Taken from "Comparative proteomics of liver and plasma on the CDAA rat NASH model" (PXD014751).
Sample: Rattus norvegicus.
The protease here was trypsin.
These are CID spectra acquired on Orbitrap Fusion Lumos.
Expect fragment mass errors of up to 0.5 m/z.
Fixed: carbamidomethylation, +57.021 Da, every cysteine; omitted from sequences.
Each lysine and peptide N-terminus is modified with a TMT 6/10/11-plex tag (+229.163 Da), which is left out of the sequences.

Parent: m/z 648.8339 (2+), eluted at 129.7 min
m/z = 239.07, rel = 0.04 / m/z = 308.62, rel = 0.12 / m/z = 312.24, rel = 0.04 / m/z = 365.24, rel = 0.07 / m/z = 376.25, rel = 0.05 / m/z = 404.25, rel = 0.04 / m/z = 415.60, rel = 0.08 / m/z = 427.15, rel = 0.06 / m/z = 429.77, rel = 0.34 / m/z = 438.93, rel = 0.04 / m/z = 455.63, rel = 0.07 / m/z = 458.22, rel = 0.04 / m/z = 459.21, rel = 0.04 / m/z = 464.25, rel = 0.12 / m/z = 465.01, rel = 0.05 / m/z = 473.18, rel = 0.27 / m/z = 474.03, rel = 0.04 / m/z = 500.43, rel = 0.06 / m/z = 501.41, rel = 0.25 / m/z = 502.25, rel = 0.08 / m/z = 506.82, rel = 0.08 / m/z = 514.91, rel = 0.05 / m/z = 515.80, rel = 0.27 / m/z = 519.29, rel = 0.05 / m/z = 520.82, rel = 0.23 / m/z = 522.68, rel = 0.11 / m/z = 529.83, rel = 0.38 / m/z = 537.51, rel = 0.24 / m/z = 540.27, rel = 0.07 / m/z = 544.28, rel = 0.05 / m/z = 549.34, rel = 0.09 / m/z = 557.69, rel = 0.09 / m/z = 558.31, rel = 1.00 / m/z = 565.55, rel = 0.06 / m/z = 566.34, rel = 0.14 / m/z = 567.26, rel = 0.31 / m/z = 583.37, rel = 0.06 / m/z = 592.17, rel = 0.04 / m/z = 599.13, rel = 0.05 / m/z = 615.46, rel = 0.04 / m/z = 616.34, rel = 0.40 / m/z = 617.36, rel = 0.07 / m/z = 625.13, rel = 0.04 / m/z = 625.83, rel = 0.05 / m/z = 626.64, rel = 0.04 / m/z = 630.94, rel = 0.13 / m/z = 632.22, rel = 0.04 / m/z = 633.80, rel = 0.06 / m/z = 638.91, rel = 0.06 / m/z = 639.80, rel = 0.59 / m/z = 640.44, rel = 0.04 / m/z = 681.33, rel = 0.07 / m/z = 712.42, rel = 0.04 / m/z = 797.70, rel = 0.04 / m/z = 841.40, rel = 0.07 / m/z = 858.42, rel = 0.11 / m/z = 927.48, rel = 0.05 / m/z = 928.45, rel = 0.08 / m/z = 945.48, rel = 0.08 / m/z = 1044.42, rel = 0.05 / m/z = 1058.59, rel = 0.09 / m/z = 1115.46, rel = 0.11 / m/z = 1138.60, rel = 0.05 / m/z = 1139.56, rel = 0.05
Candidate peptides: {"RDDLESLGY": "confident"}
Calculated mass: 1295.6560 Da
Share of listed intensity explained: 54%
Cleavages seen: 6 of 8
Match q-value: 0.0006
Measured neutral mass: 1295.653 Da
Specificity: one end was not made by the enzyme
Stretches of unproven order: R1-D2, L4-E5
Peak annotations:
  239.07 y2
  681.33 y6
  501.41 b2
  616.34 b3
  858.42 b5
  429.77 b5(2+)
  945.48 b6
  1058.59 b7
  529.83 b7(2+)
  1115.46 b8
  558.31 b8(2+)
  712.42 b4-NH3
  841.40 b5-NH3
  927.48 b6-H2O
  928.45 b6-NH3
  473.18 a2 or b6(2+)
  639.80 prec-H2O(2+)
  502.25 b2 M+1
  617.36 b3 M+1